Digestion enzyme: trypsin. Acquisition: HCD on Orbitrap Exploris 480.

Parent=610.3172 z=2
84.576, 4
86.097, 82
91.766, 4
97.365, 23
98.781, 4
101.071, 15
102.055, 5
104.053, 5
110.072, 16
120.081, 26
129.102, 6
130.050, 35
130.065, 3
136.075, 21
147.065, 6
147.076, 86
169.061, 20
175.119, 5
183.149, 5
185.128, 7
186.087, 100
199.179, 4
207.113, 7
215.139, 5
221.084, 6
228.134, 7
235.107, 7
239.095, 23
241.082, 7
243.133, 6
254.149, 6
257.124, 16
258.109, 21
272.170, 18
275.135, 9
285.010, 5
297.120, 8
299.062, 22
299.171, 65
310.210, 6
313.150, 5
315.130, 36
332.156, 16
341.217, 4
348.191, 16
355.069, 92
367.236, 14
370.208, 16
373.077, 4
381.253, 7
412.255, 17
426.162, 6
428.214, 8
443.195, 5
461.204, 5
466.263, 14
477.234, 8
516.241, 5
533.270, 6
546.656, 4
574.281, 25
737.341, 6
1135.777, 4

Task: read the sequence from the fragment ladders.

Precursor m/z = 610.3172, charge = 2+, neutral mass = 1218.620 Da.

y ions read from the C-terminal end; the starting point is water plus a proton (19.018):
y1 147.076: +128.058 = Q
y2 275.135: +128.059 = Q
y3 332.156: +57.021 = G
y4 461.204: +129.048 = E
y5 574.281: +113.077 = L/I
y6 737.341: +163.060 = Y
Interval from the last y ion to the full peptide (MH+): 482.29 = an unassigned stretch

The b series is read from the N-terminus and starts from a proton (1.007):
b2 186.087: +185.080 = a gap that fits A + N, or G + Q (order open)
b3 299.171: +113.084 = L/I
b4 412.255: +113.084 = L/I

Between the cleavages of b 412.255 and y 737.341, by the precursor mass: 71.04 = A

Putting the steps together: (185.080 Da)LLAYLEGQQ. This is not a full sequence. L stands for leucine or isoleucine, which have the same mass.

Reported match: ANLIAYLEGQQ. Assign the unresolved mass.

185.080 = AN (calculated 185.080)
Its calculated mass is 1218.624 Da, and the precursor gives 1218.620.

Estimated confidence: confident
Peak labels: 186.087 (b2+) | 147.076 (y1+) | 86.097 (imm(L/I)) | 299.171 (b3+) | 315.130 (y3-NH3+) | 130.050 (y1-NH3+) | 574.281 (y5+) | 258.109 (y2-NH3+) | 136.075 (imm(Y)) | 169.061 (b2-NH3+) | 412.255 (b4+) | 257.124 (y2-H2O+) | 348.191 (internal IAY) | 332.156 (y3+) | 101.071 (imm(Q)) | 466.263 (b5-NH3+) | 275.135 (y2+) | 477.234 (internal AYLE) | 428.214 (internal LEGQ) | 235.107 (internal AY) | 228.134 (internal NL) | 185.128 (internal IA) | 207.113 (internal AY-CO) | 737.341 (y6+) | 243.133 (internal LE) | 215.139 (internal LE-CO) | 461.204 (y4+) | 102.055 (imm(E)) | 341.217 (internal NLI)